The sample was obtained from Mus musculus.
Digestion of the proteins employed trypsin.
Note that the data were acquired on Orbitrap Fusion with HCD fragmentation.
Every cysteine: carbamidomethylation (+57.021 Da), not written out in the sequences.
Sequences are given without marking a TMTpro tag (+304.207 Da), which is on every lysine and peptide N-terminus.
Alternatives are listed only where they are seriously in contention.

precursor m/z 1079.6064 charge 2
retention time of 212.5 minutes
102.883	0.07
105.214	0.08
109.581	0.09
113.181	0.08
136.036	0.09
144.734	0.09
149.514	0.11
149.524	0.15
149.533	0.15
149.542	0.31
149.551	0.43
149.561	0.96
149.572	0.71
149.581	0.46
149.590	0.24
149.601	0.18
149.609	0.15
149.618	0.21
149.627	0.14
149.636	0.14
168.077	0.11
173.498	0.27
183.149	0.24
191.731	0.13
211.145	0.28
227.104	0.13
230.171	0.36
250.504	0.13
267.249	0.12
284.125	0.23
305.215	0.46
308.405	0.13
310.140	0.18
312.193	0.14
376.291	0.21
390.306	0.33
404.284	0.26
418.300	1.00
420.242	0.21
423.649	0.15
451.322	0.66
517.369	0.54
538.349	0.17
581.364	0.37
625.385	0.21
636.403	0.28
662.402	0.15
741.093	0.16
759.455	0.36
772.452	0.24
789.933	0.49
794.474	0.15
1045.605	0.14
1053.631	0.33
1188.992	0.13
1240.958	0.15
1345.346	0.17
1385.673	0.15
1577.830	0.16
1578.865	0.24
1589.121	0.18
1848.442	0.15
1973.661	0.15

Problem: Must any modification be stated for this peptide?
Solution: No reportable modification.

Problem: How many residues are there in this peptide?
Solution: It has 14 residues.

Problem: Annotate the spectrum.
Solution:
451.322: y1
538.349: y2
625.385: y3
772.452: y4
1053.631: y7
418.300: b1
581.364: b2
390.306: a1
310.140: internal PPD
312.193: internal TPL
305.215: whole tag

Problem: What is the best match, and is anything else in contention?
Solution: LYPPDNTPLAFSSK
ID confidence: very strong, 99%